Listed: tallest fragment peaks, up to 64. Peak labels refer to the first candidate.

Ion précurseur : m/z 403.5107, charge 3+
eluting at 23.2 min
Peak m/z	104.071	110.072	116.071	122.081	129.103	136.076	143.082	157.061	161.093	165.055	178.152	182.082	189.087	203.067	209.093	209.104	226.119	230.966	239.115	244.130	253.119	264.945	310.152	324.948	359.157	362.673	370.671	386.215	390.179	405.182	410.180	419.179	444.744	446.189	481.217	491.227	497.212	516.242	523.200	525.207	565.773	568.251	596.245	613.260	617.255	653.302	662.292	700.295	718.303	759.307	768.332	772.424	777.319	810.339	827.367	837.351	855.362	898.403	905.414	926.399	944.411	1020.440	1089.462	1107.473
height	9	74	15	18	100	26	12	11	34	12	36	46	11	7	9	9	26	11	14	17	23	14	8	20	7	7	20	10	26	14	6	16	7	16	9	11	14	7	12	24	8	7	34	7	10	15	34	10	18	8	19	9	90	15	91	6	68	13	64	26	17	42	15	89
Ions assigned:
y7 777.319
y10 1107.473
immonium H 110.072
y8 905.414
y1 182.082
y9 1020.440
a2 161.093
y6 662.292
immonium Y 136.076
y3 390.179
y2 253.119
b7 718.303
internal DK 244.130
internal SDKD 446.189
y10-H2O 1089.462
internal TH 239.115
y4 491.227
b2 189.087
b7-H2O 700.295
internal HA 209.104
y7-H2O 759.307
internal THA 310.152
internal SD 203.067
internal DKD 359.157
b8++ 410.180
Likeliest peptide: TSDKDGNTHAY, 0.99
Explained intensity: 48% | Bonds covered: 9 of 10 | From protein: Microtubule-associated tumor suppressor 1 (MTUS1, Q9ULD2) | Protein's organism: Homo sapiens | Observed mass: 1207.510 Da | Stretches of unproven order: G6-N7

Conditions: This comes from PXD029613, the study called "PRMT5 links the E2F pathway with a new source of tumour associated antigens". Biological source: Homo sapiens. Sample conditions: strain: HCT116; material: colon cancer cells. These are peptides measured without any protease digest. Instrument of acquisition: Orbitrap Fusion Lumos.